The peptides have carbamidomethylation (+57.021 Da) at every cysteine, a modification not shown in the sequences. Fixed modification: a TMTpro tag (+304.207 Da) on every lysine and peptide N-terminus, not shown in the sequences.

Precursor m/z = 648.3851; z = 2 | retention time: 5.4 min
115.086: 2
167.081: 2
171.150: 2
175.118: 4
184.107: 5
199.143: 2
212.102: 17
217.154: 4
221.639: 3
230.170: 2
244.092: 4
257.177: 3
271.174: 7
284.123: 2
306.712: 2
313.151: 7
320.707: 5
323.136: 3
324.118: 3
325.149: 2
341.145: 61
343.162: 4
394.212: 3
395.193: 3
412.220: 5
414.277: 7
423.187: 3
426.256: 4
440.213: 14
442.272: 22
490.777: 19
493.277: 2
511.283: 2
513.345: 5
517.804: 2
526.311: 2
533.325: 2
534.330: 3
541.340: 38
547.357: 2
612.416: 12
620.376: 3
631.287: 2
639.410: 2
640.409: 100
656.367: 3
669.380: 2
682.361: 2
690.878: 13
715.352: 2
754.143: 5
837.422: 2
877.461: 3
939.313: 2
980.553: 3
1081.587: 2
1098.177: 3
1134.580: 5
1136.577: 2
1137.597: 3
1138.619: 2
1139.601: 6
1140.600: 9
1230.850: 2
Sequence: HVVPNEVVV (very strong)
Modified residues: only the fixed ones | Elemental formula: C53[13C]7H99N13[15N]2O16 | Calculated monoisotopic mass: 1294.7570 Da | Explained intensity: 69% | Backbone bonds with an ion: 6 of 8 | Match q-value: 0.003 | Specificity: one end was not made by the enzyme
Assignments:
640.409  b3
341.145  int PNE
541.340  b2
442.272  b1
490.777  b6(2+)
212.102  int PN
440.213  int VPNE
612.416  a3
414.277  a1
184.107  int PN-CO
513.345  a2
426.256  b5(2+)
217.154  y2
343.162  int NEV
244.092  int NE
323.136  int PNE-H2O
980.553  b6
325.149  int NEV-H2O
199.143  y2-H2O

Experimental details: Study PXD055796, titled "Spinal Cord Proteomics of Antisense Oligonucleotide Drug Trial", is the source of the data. The sample was prepared from Homo sapiens. Recorded for this sample: run type: fraction series; material: spinal cord tissue; extract: high-pH reversed-phase peptide fraction; fraction: 62. Digested with trypsin. The peptide ions were fragmented by HCD; the mass spectrometer was Orbitrap Astral.